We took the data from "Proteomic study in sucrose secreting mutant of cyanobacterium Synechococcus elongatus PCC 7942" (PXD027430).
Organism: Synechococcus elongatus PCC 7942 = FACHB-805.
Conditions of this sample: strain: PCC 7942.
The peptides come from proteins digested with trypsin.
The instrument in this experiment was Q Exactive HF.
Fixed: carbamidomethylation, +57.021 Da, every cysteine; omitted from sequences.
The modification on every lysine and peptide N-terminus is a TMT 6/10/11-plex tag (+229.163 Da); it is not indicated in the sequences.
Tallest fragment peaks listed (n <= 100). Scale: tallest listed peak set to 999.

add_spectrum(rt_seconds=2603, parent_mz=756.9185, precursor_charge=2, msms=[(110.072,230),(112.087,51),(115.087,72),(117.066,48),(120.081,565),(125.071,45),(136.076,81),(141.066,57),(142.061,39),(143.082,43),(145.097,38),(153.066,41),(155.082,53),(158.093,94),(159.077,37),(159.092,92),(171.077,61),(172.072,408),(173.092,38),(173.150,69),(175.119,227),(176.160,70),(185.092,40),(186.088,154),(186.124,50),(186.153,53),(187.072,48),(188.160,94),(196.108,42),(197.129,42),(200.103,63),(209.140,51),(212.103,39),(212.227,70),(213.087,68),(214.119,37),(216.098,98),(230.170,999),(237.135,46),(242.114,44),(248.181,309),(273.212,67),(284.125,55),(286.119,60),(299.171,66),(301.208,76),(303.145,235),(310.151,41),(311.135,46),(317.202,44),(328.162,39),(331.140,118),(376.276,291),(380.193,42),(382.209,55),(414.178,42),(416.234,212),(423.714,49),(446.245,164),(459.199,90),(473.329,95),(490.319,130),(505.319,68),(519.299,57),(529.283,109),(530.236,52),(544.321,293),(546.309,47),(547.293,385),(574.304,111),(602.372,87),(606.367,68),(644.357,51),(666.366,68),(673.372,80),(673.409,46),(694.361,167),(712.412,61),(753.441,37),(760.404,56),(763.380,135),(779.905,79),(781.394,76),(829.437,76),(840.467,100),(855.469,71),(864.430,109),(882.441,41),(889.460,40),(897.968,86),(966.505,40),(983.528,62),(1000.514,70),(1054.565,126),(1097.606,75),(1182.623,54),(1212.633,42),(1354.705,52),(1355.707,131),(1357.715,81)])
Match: ADGTVSFTEK
Match probability: 0.99
PTMs: only the fixed ones | Theoretical neutral mass: 1511.8237 Da | Mass error: -0.8 ppm | Share of listed intensity explained: 29% | Cleavages seen: 8 of 9 | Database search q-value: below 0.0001 | Protein match: Photosystem II extrinsic protein O (psbO, P11472) | Location: 117-126 | Organism: Synechococcus elongatus | Order not fixed by the main ion series: G3-T4
Marked peaks:
mz,ion
120.081,F immonium
230.170,cleaved tag
273.212,a1
301.208,b1
376.276,y1
416.234,b2
505.319,y2
546.309,a4
574.304,b4
606.367,y3
673.372,b5
753.441,y4
760.404,b6
840.467,y5
889.460,b7-18
1097.606,y8
1212.633,y9